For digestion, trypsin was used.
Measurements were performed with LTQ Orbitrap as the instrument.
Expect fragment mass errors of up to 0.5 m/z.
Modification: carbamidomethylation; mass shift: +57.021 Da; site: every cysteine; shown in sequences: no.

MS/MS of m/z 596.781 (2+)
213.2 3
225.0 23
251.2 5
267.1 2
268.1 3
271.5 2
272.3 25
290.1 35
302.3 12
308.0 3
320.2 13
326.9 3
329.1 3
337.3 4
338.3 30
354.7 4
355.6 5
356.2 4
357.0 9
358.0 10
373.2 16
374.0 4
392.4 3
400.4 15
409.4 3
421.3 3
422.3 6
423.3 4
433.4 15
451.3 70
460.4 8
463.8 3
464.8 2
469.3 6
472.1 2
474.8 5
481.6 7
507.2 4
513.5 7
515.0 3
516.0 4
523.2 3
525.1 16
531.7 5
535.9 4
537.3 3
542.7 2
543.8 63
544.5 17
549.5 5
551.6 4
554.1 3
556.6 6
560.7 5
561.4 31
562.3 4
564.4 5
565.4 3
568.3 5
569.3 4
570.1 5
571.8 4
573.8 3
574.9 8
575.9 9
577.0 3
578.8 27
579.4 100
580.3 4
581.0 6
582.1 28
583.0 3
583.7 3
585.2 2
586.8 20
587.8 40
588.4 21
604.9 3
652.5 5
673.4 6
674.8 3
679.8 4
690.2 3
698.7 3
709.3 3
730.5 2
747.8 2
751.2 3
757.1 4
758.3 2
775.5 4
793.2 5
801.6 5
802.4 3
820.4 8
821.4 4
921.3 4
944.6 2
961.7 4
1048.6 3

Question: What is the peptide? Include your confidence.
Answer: {"GSSCQCLKPR": 0.99}

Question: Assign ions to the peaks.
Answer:
ion	m/z
y2+	272.3
y3+	400.4
y4+	513.5
y8++	525.1
prec-H2O++	587.8
y5+	673.4
b7+	793.2
b8+	921.3
y8+	1048.6

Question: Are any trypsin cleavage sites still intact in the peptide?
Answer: No, none.